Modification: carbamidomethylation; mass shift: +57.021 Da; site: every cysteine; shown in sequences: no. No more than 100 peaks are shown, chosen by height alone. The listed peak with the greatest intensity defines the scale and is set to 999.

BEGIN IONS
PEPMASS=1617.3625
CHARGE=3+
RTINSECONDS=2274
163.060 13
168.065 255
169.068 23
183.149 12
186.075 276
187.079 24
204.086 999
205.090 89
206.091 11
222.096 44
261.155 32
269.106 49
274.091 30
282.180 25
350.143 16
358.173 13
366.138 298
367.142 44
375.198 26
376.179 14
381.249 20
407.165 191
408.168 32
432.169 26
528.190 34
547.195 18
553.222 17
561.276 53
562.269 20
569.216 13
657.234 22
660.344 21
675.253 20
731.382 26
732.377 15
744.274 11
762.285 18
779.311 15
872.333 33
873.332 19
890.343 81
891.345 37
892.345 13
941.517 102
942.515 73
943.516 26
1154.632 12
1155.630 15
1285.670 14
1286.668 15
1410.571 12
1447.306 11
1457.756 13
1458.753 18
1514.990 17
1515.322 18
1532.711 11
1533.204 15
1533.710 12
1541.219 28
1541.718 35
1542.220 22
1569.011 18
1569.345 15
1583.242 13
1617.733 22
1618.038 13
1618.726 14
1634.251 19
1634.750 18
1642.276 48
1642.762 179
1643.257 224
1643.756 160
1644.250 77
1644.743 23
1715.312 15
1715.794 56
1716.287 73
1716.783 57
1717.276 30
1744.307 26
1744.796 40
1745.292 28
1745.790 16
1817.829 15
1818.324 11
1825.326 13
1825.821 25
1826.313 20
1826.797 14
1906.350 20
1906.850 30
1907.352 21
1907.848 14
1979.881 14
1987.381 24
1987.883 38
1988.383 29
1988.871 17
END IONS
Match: none found

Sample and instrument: Proteins were proteolysed with trypsin. Peptides were fragmented with HCD.